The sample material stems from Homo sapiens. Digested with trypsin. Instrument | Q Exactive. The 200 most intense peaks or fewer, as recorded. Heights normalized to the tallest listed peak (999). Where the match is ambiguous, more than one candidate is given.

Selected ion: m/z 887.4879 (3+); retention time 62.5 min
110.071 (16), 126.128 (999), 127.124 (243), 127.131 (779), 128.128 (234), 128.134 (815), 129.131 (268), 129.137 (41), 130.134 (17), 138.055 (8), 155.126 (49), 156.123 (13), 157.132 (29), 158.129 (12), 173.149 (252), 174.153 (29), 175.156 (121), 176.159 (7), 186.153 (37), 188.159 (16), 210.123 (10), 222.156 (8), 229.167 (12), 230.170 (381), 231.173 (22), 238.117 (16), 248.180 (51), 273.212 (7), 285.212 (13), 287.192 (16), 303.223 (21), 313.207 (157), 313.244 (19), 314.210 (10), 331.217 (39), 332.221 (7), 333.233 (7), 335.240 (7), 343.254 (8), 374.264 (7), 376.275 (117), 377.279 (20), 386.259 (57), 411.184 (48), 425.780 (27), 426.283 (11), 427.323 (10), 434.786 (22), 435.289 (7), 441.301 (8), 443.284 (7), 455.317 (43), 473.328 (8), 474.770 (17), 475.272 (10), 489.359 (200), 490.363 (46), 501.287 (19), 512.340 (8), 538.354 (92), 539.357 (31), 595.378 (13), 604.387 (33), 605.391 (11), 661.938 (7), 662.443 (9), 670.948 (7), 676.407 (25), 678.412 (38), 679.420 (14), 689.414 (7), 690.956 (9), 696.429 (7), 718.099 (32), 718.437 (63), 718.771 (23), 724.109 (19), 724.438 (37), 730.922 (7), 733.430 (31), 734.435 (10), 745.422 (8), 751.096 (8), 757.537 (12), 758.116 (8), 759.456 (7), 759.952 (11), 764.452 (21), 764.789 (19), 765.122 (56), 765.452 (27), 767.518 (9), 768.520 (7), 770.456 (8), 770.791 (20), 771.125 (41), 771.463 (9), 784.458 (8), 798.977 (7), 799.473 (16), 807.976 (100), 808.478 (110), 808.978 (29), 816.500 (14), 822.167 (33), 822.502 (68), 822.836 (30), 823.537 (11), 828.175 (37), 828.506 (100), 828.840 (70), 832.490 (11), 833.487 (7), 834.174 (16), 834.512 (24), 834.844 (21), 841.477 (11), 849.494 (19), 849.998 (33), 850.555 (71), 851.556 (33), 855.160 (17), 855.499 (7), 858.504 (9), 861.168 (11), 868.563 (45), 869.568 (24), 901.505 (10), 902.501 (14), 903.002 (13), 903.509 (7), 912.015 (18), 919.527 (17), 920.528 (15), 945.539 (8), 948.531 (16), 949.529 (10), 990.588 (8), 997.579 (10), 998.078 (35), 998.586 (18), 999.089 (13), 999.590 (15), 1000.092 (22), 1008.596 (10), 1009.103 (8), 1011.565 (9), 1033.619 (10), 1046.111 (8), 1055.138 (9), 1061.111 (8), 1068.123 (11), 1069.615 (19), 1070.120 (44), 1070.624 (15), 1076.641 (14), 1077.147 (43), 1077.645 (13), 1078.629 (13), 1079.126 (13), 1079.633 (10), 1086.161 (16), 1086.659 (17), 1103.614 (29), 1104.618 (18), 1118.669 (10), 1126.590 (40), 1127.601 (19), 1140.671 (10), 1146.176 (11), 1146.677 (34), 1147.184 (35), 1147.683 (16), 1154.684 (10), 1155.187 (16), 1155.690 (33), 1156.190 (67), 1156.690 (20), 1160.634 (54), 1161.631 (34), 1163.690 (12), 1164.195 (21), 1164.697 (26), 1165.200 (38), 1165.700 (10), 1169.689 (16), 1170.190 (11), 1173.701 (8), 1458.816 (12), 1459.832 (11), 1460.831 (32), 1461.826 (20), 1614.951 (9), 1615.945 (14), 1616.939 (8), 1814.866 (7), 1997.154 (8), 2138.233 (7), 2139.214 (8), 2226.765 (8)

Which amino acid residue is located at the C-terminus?
Lysine, symbol K.

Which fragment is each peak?
376.275 is y1; 489.359 is y2; 604.387 is y3; 733.430 is y4; 832.490 is y5; 919.527 is y6; 1103.614 is y8; 1160.634 is y9; 759.456 is y10++; 1614.951 is y11; 807.976 is y11++; 411.184 is b1; 902.501 is y6-NH3; 798.977 is y11-H2O++; 849.494 is y12-H3PO4++; 1076.641 is y14-H3PO4++; 767.518 is b3-H3PO4; 948.531 is b4-H3PO4; 474.770 is b4-H3PO4++; 230.170 is cleaved tag; 126.128 is reporter; 127.124 is reporter; 127.131 is reporter; 128.128 is reporter; 128.134 is reporter; 129.131 is reporter; 129.137 is reporter; 130.134 is reporter; 231.173 is cleaved tag iso1; 377.279 is y1 iso1; 475.272 is b4-H3PO4++ iso1; 490.363 is y2 iso1; 605.391 is y3 iso1; 734.435 is y4 iso1; 759.952 is y10++ iso1; 768.520 is b3-H3PO4 iso1; 808.478 is y11++ iso1; 808.978 is y11++ iso2; 833.487 is y5 iso1; 849.998 is y12-H3PO4++ iso1; 903.509 is y6-NH3 iso1; 920.528 is y6 iso1; 949.529 is b4-H3PO4 iso1; 1104.618 is y8 iso1; 1161.631 is y9 iso1; 1615.945 is y11 iso1; 1616.939 is y11 iso2

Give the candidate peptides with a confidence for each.
(+229.16)-T(+79.97)PK(+229.16)T(+79.97)PK(+229.16)GPSSVEDIK(+229.16) (0.99)

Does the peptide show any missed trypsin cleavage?
The chain stayed uncut after K3 and K6, which makes 2.